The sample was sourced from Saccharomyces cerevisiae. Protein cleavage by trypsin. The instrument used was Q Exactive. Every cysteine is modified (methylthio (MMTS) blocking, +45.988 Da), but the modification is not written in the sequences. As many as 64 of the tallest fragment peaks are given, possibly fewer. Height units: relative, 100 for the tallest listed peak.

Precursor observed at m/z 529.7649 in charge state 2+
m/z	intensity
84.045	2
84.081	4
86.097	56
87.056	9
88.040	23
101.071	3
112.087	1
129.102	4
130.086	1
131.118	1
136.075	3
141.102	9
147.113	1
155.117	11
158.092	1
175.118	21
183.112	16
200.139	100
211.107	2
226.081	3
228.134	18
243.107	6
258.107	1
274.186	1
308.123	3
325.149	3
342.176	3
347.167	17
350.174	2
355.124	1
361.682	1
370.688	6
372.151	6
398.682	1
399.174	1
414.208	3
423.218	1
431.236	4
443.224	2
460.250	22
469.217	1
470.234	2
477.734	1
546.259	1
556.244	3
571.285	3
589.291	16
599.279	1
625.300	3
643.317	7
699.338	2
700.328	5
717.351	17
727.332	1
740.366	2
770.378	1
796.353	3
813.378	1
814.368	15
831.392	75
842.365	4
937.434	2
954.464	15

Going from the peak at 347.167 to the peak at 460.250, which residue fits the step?
The peaks are 113.083 apart, matching leucine or isoleucine (L/I) with residue mass 113.084.

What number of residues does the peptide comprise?
9 amino acid residues.

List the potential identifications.
NINQEIGDR (confidence 99%)

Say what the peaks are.
84.05 → Imm-E-H2O
86.10 → Imm-L/I
87.06 → a1
88.04 → Imm-D
101.07 → Imm-Q
112.09 → Imm-R-NH3
158.09 → y1-NH3
175.12 → y1
200.14 → a2
211.11 → b2-NH3
228.13 → b2
243.11 → int NQ
258.11 → int QE
325.15 → b3-NH3
342.18 → b3
347.17 → y3
350.17 → y6-H2O^2
372.15 → int NQE
443.22 → y4-NH3
460.25 → y4
470.23 → b4
571.29 → y5-H2O
589.29 → y5
599.28 → b5
699.34 → y6-H2O
700.33 → y6-NH3
717.35 → y6
813.38 → y7-H2O
814.37 → y7-NH3
831.39 → y7